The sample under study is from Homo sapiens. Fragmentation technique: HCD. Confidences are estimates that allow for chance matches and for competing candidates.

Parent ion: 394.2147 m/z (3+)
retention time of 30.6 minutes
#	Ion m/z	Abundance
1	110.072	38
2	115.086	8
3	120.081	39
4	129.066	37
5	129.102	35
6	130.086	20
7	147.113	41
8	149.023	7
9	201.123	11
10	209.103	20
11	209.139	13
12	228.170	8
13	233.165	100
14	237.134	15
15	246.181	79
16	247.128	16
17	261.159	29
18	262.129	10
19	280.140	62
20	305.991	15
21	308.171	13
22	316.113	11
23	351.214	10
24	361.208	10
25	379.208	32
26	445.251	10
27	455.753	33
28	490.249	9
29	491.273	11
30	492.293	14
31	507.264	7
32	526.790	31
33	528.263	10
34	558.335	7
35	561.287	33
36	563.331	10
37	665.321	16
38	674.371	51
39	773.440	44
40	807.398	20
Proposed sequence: GAAAHVIAEDVK
Posterior probability: 99%
Explained intensity: 66%; Cleavages seen: 10 of 11; Protein match: DNA-directed RNA polymerase II subunit RPB1 (POLR2A, P24928); Residues: 297-308; Protein's organism: Homo sapiens; Precursor neutral mass: 1179.622 Da
Ion assignments: 110.072 is imm H, 129.066 is b2, 129.102 is y1-H2O, 130.086 is y1-NH3, 147.113 is y1, 209.103 is internal AH, 209.139 is internal HV-CO, 228.170 is y2-H2O, 237.134 is internal HV, 246.181 is y2, 280.140 is internal AAH, 308.171 is internal AHV, 316.113 is internal AED, 361.208 is y3, 379.208 is internal AAHV, 455.753 is y8(2+), 490.249 is y4, 491.273 is y9(2+), 507.264 is b6, 526.790 is y10(2+), 561.287 is y5, 674.371 is y6, 773.440 is y7